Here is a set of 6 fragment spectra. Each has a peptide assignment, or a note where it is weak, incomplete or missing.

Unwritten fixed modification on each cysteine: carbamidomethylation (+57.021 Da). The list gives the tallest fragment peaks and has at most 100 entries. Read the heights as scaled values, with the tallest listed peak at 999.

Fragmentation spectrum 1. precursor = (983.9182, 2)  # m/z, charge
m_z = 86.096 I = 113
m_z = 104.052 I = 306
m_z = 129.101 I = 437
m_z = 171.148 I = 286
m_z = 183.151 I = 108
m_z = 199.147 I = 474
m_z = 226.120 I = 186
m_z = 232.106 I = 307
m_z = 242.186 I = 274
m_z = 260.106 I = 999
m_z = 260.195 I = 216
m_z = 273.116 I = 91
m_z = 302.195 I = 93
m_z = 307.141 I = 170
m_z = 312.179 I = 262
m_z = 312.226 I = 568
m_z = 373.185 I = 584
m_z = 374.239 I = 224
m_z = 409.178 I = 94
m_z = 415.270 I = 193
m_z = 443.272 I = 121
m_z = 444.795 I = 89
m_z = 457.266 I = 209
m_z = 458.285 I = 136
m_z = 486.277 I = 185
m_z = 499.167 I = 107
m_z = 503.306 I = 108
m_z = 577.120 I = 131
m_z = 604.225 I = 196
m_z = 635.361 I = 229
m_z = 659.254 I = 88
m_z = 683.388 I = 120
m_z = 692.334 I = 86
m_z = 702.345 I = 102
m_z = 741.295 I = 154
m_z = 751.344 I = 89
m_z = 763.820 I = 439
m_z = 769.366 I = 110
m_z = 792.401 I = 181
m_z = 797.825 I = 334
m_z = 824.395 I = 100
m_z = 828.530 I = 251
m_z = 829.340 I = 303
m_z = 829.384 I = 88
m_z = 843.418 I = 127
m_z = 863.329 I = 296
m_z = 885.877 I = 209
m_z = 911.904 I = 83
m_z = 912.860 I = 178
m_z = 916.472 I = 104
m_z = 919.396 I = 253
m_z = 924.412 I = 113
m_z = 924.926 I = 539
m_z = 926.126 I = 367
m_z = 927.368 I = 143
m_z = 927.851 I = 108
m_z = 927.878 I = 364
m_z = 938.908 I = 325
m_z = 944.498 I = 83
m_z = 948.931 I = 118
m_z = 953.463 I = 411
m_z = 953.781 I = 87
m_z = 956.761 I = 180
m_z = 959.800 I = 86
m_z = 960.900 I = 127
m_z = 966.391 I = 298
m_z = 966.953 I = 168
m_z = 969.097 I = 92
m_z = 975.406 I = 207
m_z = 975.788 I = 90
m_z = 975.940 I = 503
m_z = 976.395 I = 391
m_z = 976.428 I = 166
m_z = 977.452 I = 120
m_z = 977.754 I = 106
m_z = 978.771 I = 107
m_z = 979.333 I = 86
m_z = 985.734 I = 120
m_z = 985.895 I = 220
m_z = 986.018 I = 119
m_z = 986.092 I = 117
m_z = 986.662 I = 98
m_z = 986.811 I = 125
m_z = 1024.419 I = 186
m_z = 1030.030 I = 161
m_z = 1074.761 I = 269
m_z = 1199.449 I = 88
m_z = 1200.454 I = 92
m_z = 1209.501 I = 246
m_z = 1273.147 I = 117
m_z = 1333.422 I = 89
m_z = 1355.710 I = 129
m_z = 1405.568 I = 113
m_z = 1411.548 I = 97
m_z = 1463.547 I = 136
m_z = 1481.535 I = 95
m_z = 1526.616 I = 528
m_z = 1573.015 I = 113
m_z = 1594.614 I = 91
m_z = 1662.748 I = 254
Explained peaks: 260.20 is y2 +KI; 374.24 is y3 +N; 919.40 is y7; 1481.54 is y11; 741.30 is y11(2+); 1594.61 is y12 +I; 797.83 is y12(2+); 260.11 is b2 +MQ; 373.19 is b3 +I; 486.28 is b4 +I; 1199.45 is b9; 242.19 is y2-H2O; 751.34 is y6-NH3; 1463.55 is y11-H2O; 975.41 is precursor-NH3(2+); 86.10 is immonium L/I; 104.05 is immonium M; 1200.45 is b9 iso1
Sequences that fit:
1. MQIICCQNESFCNKI with a sodium ion in place of a proton (+21.982 Da) (unlocalised), probability 90%

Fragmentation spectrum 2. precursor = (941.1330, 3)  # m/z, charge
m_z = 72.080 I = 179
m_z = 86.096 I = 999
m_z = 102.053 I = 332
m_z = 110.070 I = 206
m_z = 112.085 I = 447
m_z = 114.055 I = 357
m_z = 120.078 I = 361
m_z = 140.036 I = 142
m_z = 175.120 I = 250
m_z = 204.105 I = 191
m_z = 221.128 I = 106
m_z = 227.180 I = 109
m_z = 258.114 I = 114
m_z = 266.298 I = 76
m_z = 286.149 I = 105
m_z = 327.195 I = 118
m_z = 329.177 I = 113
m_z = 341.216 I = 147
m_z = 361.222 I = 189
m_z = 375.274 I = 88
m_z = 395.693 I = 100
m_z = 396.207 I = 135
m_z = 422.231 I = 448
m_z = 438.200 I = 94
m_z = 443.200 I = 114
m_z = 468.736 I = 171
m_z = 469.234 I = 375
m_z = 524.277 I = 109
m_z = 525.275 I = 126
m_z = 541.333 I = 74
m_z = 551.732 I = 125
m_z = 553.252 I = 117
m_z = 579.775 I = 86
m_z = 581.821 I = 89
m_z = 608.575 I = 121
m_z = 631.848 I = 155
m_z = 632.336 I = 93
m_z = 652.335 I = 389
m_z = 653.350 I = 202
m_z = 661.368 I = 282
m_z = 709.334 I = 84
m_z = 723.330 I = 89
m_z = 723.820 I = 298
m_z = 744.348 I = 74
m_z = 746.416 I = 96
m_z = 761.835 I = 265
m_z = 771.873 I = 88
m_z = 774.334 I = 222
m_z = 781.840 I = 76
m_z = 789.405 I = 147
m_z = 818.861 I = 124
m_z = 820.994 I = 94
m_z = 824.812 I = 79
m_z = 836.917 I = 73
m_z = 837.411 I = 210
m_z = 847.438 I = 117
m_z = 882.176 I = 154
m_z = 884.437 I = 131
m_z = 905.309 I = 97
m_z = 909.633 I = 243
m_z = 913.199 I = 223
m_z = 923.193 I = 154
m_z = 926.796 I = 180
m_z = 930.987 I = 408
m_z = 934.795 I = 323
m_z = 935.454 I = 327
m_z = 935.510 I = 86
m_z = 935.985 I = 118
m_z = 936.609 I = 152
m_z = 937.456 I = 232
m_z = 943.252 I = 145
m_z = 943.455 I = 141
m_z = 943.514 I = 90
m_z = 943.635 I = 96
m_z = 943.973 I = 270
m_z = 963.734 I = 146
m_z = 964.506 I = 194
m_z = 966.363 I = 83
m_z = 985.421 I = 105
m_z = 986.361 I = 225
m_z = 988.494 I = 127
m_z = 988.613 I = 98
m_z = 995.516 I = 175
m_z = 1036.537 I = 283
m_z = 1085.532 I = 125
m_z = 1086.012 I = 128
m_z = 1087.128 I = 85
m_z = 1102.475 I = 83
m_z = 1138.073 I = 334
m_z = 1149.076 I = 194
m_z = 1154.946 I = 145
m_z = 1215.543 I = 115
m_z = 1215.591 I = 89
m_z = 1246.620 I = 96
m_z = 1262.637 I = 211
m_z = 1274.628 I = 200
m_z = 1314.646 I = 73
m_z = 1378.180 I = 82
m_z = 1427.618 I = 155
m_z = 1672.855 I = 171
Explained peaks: 175.12 is y1 +R; 361.22 is y3 +SV; 524.28 is y4 +Y; 652.34 is y5 +Q; 789.41 is y6 +H; 468.74 is y7(2+) +F; 631.85 is y10(2+) +INV; 995.52 is y16(2+); 723.82 is b12(2+); 836.92 is b14(2+) +II; 943.46 is b16(2+) +NV; 1085.53 is b18(2+) +FH; 1274.63 is b21(2+) +QYS; 771.87 is b13-NH3(2+); 329.18 is a3; 935.45 is precursor-NH3(3+); 341.22 is IIN internal; 72.08 is immonium V; 86.10 is immonium L/I; 110.07 is immonium H; 112.09 is immonium R-NH3; 120.08 is immonium F
Sequences that fit:
1. [+43.0058]-AELSQMERDLETIINVFHQYSVR, probability 40%
2. [+43.0058]-AELSQMERDIETIINVFHQYSVR, probability 40%

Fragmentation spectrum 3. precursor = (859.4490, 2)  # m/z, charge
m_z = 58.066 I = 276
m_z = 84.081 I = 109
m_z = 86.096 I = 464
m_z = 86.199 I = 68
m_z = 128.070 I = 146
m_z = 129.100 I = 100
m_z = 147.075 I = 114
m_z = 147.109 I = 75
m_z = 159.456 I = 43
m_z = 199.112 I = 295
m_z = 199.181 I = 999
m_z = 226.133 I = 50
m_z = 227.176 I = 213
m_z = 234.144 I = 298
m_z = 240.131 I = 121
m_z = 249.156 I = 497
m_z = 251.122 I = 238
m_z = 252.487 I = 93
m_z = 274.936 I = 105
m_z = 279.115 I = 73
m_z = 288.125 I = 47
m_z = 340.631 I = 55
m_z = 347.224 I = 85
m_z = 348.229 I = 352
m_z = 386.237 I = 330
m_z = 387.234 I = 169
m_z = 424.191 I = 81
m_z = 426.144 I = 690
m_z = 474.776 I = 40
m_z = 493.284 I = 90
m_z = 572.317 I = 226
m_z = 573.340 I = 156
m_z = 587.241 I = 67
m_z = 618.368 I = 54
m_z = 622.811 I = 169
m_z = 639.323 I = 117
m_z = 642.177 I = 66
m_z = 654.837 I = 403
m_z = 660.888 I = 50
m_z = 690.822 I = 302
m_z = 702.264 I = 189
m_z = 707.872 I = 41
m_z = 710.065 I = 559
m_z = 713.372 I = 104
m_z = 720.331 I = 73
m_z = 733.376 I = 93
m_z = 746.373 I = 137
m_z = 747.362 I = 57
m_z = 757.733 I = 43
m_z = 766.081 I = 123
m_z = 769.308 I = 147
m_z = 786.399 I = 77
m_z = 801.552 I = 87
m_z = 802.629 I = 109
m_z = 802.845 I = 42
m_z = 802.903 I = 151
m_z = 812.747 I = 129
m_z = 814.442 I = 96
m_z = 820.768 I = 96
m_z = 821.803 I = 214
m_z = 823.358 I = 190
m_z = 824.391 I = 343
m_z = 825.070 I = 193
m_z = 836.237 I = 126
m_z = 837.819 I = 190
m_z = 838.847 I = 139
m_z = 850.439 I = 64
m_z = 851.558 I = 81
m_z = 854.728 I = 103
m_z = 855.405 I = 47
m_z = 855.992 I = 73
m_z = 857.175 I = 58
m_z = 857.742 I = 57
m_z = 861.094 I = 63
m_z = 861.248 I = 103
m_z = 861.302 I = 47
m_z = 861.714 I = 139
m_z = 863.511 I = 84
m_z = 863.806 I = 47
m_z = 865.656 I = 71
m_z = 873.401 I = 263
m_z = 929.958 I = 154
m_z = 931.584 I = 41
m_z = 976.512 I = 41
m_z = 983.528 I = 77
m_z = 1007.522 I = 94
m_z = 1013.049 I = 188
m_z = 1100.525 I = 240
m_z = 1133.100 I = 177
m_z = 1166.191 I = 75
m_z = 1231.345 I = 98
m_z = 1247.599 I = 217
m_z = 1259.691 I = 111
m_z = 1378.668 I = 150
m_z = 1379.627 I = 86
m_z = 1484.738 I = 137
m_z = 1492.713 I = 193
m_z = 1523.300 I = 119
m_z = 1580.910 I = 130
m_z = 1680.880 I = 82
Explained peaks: 234.14 is y2 +SK; 347.22 is y3 +L; 850.44 is y7; 1100.53 is y9 +LD[+21.9819]; 1247.60 is y10 +F; 746.37 is y12(2+) +LM; 802.90 is y13(2+) +L; 227.18 is b2 +IL; 618.37 is b5 +LMF; 1484.74 is b12; 129.10 is y1-H2O; 720.33 is y6-NH3; 199.18 is a2; 84.08 is immonium K-NH3; 86.10 is immonium L/I
Sequences that fit:
1. ILLMFLDICTELSK and a sodium ion in place of a proton (+21.982 Da), position not fixed by the fragments, probability 60%

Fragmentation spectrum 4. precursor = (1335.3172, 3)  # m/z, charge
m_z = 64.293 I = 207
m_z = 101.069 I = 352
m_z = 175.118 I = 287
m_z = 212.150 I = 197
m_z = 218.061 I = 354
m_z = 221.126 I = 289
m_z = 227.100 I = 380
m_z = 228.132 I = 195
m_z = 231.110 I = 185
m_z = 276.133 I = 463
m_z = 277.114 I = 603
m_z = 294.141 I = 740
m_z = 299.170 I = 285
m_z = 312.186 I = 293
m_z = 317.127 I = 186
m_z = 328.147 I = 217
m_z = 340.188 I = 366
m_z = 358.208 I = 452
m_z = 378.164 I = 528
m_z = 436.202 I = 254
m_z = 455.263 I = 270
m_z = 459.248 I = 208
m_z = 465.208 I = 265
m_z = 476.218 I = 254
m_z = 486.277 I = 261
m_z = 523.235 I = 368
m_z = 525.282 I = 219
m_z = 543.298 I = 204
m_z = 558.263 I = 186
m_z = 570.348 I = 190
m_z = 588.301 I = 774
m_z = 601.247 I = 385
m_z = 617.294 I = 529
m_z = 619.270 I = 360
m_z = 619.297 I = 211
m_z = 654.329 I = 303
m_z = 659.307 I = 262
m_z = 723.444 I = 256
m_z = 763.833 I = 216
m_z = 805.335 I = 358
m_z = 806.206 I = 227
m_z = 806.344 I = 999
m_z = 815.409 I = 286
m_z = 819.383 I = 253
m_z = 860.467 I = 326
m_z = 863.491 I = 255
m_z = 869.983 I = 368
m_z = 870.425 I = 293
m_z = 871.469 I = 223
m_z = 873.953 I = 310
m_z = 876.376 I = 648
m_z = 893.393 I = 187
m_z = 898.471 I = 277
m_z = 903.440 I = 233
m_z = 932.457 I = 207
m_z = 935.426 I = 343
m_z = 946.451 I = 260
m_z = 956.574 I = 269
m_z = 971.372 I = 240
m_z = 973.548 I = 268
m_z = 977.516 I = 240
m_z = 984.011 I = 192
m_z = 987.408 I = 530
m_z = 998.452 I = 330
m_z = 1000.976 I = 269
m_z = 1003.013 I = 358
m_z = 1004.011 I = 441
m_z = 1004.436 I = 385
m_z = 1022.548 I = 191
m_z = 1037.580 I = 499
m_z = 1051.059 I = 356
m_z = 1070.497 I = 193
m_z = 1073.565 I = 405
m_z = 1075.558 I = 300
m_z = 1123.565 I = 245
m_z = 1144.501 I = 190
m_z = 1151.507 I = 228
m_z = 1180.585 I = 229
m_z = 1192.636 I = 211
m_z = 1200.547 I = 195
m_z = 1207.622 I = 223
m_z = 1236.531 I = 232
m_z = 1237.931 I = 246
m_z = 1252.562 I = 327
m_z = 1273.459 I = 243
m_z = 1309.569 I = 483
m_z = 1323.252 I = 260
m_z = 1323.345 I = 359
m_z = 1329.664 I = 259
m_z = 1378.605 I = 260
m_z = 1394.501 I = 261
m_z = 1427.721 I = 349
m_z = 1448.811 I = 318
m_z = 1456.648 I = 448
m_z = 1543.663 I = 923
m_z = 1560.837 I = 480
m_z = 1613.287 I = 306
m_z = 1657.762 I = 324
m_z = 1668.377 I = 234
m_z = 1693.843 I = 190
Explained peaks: 294.14 is y2 +QF; 619.27 is y5 +HGM; 805.34 is y6 +W; 876.38 is y7 +A; 1004.44 is y8 +Q; 1151.51 is y9 +F; 1252.56 is y10 +T; 1309.57 is y11 +G; 1456.65 is y12 +F; 1543.66 is y13 +S; 893.39 is y15(2+) +EL; 378.16 is b3 +TFE; 588.30 is b5 +PL; 1073.57 is b9; 1560.84 is b13; 276.13 is y2-H2O; 277.11 is y2-NH3; 987.41 is y8-NH3; 763.83 is y13-NH3(2+); 935.43 is y16-NH3(2+); 231.11 is b2-H2O; 221.13 is a2; 1329.66 is precursor-NH3(3+); 317.13 is GMQ internal; 358.21 is LPF internal; 455.26 is PLPF internal; 523.24 is QAWH internal; 101.07 is immonium Q
Sequences that fit:
1. TFEPLPFLQFINLGCNLLTELSFGTFQAWHGMQF, probability 90%

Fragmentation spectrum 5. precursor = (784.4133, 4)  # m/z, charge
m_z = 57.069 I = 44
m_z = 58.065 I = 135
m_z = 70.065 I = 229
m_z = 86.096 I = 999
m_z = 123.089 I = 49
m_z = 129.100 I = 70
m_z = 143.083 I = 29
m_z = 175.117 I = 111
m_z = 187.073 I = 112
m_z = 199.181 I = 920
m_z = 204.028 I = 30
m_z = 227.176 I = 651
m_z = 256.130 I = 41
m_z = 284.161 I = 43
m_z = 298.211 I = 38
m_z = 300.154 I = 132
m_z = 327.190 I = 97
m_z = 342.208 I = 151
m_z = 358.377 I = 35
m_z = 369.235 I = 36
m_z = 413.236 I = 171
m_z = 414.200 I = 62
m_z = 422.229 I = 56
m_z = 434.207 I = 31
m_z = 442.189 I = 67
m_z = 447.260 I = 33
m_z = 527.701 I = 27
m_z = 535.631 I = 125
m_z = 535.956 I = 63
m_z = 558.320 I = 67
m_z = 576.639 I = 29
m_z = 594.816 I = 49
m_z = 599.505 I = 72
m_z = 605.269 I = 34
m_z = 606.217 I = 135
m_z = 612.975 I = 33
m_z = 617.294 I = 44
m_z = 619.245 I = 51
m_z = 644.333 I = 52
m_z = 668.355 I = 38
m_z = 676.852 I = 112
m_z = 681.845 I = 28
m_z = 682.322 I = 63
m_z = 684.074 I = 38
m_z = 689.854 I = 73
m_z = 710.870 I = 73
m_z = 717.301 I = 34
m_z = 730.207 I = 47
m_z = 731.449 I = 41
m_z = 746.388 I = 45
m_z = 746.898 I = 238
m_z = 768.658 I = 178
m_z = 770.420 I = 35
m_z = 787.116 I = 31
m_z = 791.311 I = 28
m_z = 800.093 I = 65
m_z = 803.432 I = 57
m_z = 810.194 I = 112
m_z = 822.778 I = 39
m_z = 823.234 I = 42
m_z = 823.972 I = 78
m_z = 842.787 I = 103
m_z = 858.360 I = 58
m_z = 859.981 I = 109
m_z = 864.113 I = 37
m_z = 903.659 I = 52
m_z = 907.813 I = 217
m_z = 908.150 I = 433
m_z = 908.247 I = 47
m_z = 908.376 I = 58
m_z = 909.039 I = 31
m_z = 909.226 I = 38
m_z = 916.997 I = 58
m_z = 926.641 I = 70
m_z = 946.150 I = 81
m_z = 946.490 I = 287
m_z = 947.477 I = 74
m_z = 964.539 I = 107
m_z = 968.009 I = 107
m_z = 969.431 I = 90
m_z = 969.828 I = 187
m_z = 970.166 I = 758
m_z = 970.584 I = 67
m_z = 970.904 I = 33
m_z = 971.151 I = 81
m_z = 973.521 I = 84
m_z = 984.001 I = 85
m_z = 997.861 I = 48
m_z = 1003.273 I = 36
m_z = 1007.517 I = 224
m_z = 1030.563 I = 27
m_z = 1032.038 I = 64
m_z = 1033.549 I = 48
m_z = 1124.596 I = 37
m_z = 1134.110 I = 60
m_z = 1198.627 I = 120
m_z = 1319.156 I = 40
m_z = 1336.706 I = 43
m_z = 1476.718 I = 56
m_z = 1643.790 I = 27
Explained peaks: 175.12 is y1 +R; 284.16 is y7(3+); 422.23 is y11(3+); 746.90 is y13(2+) +LD; 803.43 is y14(2+) +L; 535.96 is y14(3+); 859.98 is y15(2+) +L; 968.01 is y17(2+) +TD; 1198.63 is y21(2+); 908.15 is y25(3+); 946.49 is y26(3+) +D; 970.17 is y27(3+) +A; 227.18 is b2 +LL; 298.21 is b3 +A; 413.24 is b4 +D; 668.36 is b7 +PTG; 746.39 is y6-NH3; 681.85 is y12-NH3(2+); 1134.11 is b22-H2O(2+); 1336.71 is b26-NH3(2+); 199.18 is a2; 187.07 is AD internal; 256.13 is PTG internal; 300.15 is LAD internal; 447.26 is VSLF internal; 70.07 is immonium P; 86.10 is immonium L/I
Sequences that fit:
1. LLADPTGAFGKETDLLLDDSLVSLFGN[+0.9840]RR, probability 55%

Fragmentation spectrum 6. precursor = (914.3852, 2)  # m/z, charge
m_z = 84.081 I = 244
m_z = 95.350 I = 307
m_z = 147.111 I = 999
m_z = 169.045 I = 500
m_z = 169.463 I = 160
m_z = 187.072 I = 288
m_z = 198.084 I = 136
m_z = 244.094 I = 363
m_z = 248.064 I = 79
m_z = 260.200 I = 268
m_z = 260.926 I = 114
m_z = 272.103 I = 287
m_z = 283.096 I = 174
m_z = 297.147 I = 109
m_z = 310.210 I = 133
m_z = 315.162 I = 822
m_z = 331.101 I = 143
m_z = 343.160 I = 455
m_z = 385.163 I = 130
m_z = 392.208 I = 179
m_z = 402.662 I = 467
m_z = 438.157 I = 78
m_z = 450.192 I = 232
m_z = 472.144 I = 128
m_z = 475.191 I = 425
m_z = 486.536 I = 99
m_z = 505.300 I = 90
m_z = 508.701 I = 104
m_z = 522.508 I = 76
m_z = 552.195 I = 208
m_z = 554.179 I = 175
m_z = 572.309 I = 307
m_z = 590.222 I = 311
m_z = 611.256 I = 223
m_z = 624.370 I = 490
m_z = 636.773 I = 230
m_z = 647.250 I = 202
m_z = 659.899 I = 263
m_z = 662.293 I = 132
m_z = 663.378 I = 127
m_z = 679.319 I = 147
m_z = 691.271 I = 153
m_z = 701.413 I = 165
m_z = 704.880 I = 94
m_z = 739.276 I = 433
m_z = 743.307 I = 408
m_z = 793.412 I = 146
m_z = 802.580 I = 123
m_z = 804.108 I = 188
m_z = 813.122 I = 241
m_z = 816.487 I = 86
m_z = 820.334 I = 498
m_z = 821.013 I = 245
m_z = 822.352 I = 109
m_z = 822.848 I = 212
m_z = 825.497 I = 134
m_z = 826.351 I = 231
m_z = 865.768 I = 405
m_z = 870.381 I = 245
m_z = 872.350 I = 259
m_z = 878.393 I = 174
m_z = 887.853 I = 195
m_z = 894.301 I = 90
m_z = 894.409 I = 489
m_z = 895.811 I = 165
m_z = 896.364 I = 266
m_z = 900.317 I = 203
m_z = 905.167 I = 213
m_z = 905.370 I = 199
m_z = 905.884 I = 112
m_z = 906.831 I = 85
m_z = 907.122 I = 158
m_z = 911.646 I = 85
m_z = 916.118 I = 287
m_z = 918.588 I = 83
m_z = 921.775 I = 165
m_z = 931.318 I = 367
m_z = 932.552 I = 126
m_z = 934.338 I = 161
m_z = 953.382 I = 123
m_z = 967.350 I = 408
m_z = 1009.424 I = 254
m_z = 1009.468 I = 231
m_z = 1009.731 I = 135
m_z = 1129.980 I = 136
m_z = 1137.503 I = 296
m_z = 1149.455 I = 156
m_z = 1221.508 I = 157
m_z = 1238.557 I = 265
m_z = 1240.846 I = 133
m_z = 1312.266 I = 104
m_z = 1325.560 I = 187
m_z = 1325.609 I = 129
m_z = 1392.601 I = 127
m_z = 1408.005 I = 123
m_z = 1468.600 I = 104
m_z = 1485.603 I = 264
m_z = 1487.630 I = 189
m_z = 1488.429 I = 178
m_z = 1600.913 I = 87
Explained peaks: 147.11 is y1 +K; 260.20 is y2 +L; 679.32 is y5 +QCM; 894.41 is y7 +SQ; 1009.42 is y8 +N[+0.9840]; 1137.50 is y9 +Q; 1238.56 is y10 +T; 1325.56 is y11 +S; 1485.60 is y12 +C; 743.31 is y12(2+); 187.07 is b2 +GE; 244.09 is b3 +G; 343.16 is b4 +V; 590.22 is b6 +CS; 691.27 is b7 +T; 934.34 is b9 +QN[+0.9840]; 1149.46 is b11 +SQ; 662.29 is y5-NH3; 1221.51 is y10-NH3; 611.26 is y10-NH3(2+); 1468.60 is y12-NH3; 905.37 is precursor-H2O(2+); 905.88 is precursor-NH3(2+); 84.08 is immonium K-NH3
Sequences that fit:
1. GEGVCSTQN[+0.9840]SQQCMLK, probability 95%

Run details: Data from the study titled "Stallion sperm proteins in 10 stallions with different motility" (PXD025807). The sample material stems from Equus caballus. Proteins were cut into peptides with trypsin. The method of fragmentation was CID.